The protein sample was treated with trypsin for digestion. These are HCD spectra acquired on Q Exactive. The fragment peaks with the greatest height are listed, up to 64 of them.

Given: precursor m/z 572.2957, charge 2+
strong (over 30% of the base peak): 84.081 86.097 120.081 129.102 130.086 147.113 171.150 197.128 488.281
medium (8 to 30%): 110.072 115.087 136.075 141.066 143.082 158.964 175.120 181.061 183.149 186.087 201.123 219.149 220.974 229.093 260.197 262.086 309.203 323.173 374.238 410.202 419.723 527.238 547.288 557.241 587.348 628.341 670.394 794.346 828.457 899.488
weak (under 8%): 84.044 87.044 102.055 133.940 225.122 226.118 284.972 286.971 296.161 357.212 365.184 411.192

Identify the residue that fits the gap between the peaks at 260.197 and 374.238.
Gap of 114.041 observed, consistent with residue mass 114.043 for asparagine (N).

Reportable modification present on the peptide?
Yes, it is modified: cyclisation to pyroglutamate on the N-terminus and oxidation on M5.

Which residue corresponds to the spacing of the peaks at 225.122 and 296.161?
The distance between the peaks is 71.039, which fits the residue mass of alanine (A), 71.037.

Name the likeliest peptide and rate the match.
1. (-17.03)-QLANM(+15.99)VNNLK (0.99)

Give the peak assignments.
y1	147.113
y2	260.197
y3	374.238
y4	488.281
y5	587.348
b2	225.122
b3	296.161
b4	410.202
b5	557.241
y1-18	129.102
y1-17	130.086
y3-17	357.212
a1	84.044
a2	197.128
immonium K-17	84.081
immonium L/I	86.097